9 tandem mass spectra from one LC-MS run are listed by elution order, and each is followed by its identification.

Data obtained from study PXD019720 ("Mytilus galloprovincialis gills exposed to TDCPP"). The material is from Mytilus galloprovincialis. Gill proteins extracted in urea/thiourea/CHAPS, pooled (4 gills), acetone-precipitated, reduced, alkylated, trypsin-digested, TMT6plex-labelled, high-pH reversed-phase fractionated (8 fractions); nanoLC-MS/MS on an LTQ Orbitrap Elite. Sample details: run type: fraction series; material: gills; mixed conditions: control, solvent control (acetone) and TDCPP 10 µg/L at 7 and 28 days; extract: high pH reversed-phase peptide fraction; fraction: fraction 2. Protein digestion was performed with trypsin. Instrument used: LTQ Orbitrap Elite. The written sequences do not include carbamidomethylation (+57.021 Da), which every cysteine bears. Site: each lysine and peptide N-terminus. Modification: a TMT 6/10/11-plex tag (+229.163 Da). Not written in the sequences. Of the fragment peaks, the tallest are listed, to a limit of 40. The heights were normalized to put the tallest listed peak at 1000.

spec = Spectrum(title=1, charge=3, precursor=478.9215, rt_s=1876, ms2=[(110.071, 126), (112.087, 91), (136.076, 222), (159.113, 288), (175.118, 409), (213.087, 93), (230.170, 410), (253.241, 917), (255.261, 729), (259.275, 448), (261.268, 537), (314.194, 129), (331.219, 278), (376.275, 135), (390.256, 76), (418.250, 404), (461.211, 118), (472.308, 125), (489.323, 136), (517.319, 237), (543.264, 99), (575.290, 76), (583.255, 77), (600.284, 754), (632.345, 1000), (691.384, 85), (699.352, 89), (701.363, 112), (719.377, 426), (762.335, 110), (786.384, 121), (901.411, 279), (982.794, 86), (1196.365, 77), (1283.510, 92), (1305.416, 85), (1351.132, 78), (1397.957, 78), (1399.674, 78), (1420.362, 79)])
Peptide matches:
#1 TSVDSVGNDRR [very strong, 99%]
Modifications: only the fixed ones
Chemical formula: C54[13C]4H100N19[15N]O22
Mass error: +0.1 ppm
Explained intensity: 52%
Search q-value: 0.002
Protein's organism: Mytilus galloprovincialis
Matched peaks: 112.087: imm R-NH3, 175.118: y(1), 230.170: whole tag, 314.194: y(2)-NH3, 331.219: b(1), 390.256: a(2), 418.250: b(2), 489.323: a(3), 517.319: b(3), 543.264: y(4)-NH3, 600.284: y(5)-NH3, 632.345: b(4), 691.384: a(5), 699.352: y(6)-NH3, 701.363: b(5)-H2O, 719.377: b(5), 786.384: y(7)-NH3, 901.411: y(8)-NH3

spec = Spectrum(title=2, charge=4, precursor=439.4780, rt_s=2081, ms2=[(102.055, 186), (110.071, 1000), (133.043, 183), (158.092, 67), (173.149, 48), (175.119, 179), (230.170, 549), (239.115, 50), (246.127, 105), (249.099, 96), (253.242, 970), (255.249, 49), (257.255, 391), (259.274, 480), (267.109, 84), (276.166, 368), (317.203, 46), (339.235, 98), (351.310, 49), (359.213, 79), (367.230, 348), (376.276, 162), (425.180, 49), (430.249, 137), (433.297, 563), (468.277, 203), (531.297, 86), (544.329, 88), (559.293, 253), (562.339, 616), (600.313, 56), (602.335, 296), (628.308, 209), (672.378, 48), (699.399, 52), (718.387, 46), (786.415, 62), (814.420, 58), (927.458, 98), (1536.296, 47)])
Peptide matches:
#1 HTCIADEHEGK [very strong, 99%]
Modifications: only the fixed ones
Chemical formula: C68[13C]8H121N19[15N]2O24S
Mass error: +0.3 ppm
Explained intensity: 54%
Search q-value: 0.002
Protein's organism: Mytilus galloprovincialis
Matched peaks: 102.055: imm E, 110.071: imm H, 133.043: imm C(cam), 230.170: whole tag, 239.115: int(EH-CO), 249.099: int(EH-H2O), 267.109: int(EH), 339.235: a(1), 367.230: b(1), 376.276: y(1), 433.297: y(2), 468.277: b(2), 544.329: y(3)-H2O, 562.339: y(3), 600.313: a(3), 628.308: b(3), 699.399: y(4), 927.458: b(6)

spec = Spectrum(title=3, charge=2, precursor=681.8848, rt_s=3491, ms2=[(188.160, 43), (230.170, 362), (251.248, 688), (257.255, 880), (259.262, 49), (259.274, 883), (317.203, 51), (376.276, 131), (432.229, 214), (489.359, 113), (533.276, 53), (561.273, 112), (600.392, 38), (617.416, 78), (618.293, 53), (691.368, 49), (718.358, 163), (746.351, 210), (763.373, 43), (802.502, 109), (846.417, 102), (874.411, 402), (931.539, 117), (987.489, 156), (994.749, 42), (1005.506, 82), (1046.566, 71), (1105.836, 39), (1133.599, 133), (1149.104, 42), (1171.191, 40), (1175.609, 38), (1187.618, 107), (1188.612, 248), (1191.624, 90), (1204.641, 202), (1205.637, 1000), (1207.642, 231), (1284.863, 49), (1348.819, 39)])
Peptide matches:
#1 SDEGQQLK [very strong, 99%]
Modifications: only the fixed ones
Chemical formula: C52[13C]8H101N13[15N]2O20
Mass error: -0.4 ppm
Explained intensity: 34%
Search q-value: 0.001
Protein's organism: Mytilus galloprovincialis
Matched peaks: 230.170: whole tag, 317.203: b(1), 376.276: y(1), 432.229: b(2), 489.359: y(2), 533.276: a(3), 561.273: b(3), 600.392: y(3)-NH3, 617.416: y(3), 618.293: b(4), 718.358: a(5), 746.351: b(5), 802.502: y(5), 846.417: a(6), 874.411: b(6), 931.539: y(6), 987.489: b(7), 1046.566: y(7)

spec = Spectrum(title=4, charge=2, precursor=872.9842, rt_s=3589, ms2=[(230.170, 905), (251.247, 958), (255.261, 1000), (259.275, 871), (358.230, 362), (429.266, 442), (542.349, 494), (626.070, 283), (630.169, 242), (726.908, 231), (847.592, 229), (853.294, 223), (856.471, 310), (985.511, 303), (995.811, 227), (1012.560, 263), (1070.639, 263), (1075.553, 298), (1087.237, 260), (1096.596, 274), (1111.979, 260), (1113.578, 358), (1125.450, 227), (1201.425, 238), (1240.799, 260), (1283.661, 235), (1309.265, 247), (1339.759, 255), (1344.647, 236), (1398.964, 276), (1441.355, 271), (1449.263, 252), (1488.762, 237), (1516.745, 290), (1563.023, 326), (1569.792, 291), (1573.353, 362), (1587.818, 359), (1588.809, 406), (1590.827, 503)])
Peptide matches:
#1 QALQGEEQQQK [very strong, 99%]
Modifications: only the fixed ones
Chemical formula: C68[13C]8H127N19[15N]2O25
Mass error: +1.0 ppm
Explained intensity: 24%
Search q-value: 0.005
Matched peaks: 230.170: whole tag, 358.230: b(1), 429.266: b(2), 542.349: b(3), 856.471: b(6), 985.511: b(7), 1075.553: y(7), 1113.578: b(8)

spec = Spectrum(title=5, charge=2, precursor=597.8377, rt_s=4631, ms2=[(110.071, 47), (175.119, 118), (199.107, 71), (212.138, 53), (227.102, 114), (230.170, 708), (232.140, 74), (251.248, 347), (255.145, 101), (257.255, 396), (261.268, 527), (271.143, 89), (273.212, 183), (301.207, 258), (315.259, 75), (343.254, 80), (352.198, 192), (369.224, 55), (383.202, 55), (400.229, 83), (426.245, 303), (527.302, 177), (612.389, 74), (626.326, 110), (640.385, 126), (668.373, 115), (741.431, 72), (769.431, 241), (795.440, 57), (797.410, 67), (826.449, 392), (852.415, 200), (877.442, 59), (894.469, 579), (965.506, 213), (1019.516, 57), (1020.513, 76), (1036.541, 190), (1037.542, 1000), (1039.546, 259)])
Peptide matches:
#1 APELEGPPR [very strong, 99%]
Modifications: only the fixed ones
Chemical formula: C50[13C]4H88N13[15N]O16
Mass error: +0.1 ppm
Explained intensity: 48%
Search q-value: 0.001
Protein's organism: Mytilus galloprovincialis
Matched peaks: 175.119: y(1), 230.170: whole tag, 255.145: y(2)-NH3, 273.212: a(1), 301.207: b(1), 352.198: y(3)-NH3, 369.224: y(3), 426.245: y(4), 527.302: b(3), 612.389: a(4), 640.385: b(4), 668.373: y(6), 741.431: a(5), 769.431: b(5), 797.410: y(7), 826.449: b(6), 877.442: y(8)-NH3, 894.469: y(8)

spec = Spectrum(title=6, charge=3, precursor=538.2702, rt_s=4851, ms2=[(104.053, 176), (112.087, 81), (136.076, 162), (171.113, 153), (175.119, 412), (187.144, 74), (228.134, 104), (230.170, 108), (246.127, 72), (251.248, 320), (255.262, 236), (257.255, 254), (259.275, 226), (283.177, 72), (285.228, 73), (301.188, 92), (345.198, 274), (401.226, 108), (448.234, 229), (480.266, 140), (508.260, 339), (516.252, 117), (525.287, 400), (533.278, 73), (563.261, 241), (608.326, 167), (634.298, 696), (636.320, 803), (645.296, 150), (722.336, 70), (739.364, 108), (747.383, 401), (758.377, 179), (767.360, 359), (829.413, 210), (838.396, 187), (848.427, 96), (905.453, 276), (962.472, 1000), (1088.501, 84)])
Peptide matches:
#1 DYQMALEDSRR [very strong, 99%]
Modifications: only the fixed ones
Chemical formula: C64[13C]4H110N19[15N]O23S
Mass error: +0.6 ppm
Explained intensity: 45%
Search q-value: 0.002
Protein's organism: Mytilus galloprovincialis
Matched peaks: 104.053: imm M, 112.087: imm R-NH3, 136.076: imm Y, 175.119: y(1), 230.170: whole tag, 345.198: b(1), 401.226: y(3)-NH3, 480.266: a(2), 508.260: b(2), 516.252: y(4)-NH3, 533.278: y(4), 608.326: a(3), 636.320: b(3), 645.296: y(5)-NH3, 739.364: a(4), 758.377: y(6)-NH3, 767.360: b(4), 829.413: y(7)-NH3, 838.396: b(5)

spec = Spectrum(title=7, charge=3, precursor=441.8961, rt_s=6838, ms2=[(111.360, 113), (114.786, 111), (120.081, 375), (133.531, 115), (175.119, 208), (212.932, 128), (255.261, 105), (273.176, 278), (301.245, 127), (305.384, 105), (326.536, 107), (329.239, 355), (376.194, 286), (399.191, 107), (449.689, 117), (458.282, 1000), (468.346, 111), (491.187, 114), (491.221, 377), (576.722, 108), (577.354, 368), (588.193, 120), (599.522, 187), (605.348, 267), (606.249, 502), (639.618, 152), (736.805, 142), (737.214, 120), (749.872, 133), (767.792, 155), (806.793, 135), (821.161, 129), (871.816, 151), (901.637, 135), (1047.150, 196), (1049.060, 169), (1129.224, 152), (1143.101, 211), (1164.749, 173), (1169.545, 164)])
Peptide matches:
#1 VEFLDDSNR [very strong, 99%]
Modifications: only the fixed ones
Chemical formula: C54[13C]4H91N14[15N]O20
Mass error: -0.3 ppm
Explained intensity: 48%
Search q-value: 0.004
Matched peaks: 120.081: imm F, 175.119: y(1), 301.245: a(1), 329.239: b(1), 376.194: y(3), 458.282: b(2), 491.221: y(4), 577.354: a(3), 605.348: b(3), 606.249: y(5)

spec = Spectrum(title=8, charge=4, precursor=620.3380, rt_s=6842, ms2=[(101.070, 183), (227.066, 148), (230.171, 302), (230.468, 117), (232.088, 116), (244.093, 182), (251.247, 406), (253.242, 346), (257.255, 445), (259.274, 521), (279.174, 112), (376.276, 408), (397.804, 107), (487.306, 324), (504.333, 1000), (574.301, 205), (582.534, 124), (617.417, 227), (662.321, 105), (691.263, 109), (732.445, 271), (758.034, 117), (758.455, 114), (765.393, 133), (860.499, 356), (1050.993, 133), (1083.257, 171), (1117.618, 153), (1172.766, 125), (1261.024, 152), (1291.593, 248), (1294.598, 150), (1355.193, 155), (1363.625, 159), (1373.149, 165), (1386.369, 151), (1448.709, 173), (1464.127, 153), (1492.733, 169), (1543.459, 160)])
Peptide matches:
#1 SNKEDDVSDAVQDIQK [strong, 90%]
Modifications: only the fixed ones
Chemical formula: C96[13C]12H179N24[15N]3O38
Mass error: +0.4 ppm
Explained intensity: 39%
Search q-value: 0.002
Protein's organism: Mytilus galloprovincialis
Matched peaks: 101.070: imm Q, 230.171: whole tag, 376.276: y(1), 487.306: y(2)-NH3, 504.333: y(2), 574.301: b(6)++, 617.417: y(3), 732.445: y(4), 860.499: y(5), 1448.709: b(9)

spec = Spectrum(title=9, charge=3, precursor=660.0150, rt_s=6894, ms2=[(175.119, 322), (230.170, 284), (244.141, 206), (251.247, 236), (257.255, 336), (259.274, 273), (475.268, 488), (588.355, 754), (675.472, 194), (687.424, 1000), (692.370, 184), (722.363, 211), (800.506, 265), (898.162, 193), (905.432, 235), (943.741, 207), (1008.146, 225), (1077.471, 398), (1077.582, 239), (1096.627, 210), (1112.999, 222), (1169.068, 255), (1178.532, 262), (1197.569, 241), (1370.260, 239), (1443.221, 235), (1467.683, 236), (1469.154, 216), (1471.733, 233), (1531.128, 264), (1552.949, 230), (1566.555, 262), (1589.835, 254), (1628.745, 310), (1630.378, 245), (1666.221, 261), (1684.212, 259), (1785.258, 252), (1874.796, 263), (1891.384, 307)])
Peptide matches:
#1 ASSLVITGDAVQEESSR [strong, 90%]
Modifications: only the fixed ones
Chemical formula: C79[13C]4H141N22[15N]O32
Mass error: +0.7 ppm
Explained intensity: 37%
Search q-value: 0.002
Protein's organism: Mytilus galloprovincialis
Matched peaks: 175.119: y(1), 230.170: whole tag, 244.141: y(2)-H2O, 475.268: b(3), 588.355: b(4), 687.424: b(5), 800.506: b(6), 905.432: y(8), 1077.471: y(10), 1178.532: y(11)